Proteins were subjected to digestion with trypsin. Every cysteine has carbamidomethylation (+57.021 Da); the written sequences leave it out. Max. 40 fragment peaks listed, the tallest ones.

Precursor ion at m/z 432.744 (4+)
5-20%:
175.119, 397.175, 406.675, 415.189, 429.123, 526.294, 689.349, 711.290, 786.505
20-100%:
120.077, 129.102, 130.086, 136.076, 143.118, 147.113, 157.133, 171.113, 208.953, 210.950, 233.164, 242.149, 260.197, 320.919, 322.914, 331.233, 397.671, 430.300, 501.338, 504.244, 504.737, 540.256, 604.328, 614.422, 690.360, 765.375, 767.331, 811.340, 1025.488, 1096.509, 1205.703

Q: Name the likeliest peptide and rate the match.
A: QGGPHNHTITALAVALK [almost certain, 99%]

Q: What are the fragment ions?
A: y1-18 at 129.10 | y1-17 at 130.09 | y1 at 147.11 | int. AVA at 242.15 | y2 at 260.20 | y3 at 331.23 | b8-17^2 at 406.68 | b8^2 at 415.19 | y4 at 430.30 | y5 at 501.34 | y6 at 614.42 | b14-18^2 at 690.36 | b7-17 at 711.29 | y8 at 786.51 | b10-18 at 1025.49

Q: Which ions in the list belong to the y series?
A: y1, y2, y3, y4, y5, y6 and y8.

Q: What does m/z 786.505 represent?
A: Ion: y8. m/z: 786.505. Corresponds to the last 8 residues (TALAVALK), charge 1+.

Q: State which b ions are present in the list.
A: b8.

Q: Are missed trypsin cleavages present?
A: No missed cleavages.